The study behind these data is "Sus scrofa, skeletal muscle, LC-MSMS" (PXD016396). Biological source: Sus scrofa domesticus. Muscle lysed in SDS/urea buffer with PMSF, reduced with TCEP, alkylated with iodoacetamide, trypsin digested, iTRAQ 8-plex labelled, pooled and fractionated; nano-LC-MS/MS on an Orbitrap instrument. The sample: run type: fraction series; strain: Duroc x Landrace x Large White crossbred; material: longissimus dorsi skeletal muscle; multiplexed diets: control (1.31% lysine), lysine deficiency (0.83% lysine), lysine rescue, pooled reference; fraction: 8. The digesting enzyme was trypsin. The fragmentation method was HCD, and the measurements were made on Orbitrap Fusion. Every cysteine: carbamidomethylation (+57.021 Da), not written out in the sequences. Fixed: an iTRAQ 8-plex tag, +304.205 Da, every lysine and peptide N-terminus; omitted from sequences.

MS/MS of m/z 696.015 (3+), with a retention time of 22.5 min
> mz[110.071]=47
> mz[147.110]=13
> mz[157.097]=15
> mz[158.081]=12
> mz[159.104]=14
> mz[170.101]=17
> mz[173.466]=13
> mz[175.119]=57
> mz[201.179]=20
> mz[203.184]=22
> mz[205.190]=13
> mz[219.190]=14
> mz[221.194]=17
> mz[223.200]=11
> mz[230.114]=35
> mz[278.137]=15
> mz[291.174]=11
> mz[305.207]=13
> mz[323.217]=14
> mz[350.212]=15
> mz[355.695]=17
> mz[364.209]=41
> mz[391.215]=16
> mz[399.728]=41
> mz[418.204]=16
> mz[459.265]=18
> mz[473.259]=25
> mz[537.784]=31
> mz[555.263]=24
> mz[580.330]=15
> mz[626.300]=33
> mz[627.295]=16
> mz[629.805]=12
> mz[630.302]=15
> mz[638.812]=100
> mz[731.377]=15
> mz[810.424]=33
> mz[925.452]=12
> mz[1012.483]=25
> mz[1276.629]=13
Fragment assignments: 110.07 (H immonium), 175.12 (y1), 278.14 (y4^2+), 291.17 (b2-NH3^2+), 355.70 (b3-NH3^2+), 364.21 (b3^2+), 391.22 (b4-NH3^2+), 399.73 (b4^2+), 418.20 (y3), 473.26 (b5^2+), 537.78 (b6^2+), 555.26 (y4), 626.30 (y5), 629.81 (b8-H2O^2+), 630.30 (b8-NH3^2+), 638.81 (b8^2+), 810.42 (y7), 925.45 (y8), 1012.48 (y9), 1276.63 (b8)
Call: RHEAFESDLAAHQDR
Probability: 0.99
Backbone bonds with an ion: 10 of 14
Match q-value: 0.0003
Observed mass: 2085.023 Da